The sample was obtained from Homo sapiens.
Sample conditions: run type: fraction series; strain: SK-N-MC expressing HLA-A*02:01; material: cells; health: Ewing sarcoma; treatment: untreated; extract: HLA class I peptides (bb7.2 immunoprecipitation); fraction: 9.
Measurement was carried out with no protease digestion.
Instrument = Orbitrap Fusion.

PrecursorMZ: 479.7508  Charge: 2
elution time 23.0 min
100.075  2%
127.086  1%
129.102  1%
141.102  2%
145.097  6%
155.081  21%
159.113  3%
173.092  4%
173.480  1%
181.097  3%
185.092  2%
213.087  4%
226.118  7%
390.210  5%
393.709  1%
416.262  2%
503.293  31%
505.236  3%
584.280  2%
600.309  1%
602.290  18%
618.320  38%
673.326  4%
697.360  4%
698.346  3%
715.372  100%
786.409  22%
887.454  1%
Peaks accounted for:
416.262: y3
503.293: y4
618.320: y5
715.372: y6
786.409: y7
393.709: y7^2+
887.454: y8
173.092: b2
600.309: y5-H2O
697.360: y6-H2O
698.346: y6-NH3
155.081: b2-H2O
226.118: b3-H2O
145.097: a2
185.092: int PD-CO
213.087: int PD
584.280: int PDSQR
Top candidate: ATAPDSQRL 99%
Modified residues: none; Chemical formula: C39H67N13O15; Calculated monoisotopic mass: 957.4880 Da; Share of listed intensity explained: 85%; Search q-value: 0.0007; Protein's organism: Homo sapiens; Stretches of unproven order: Q7-L9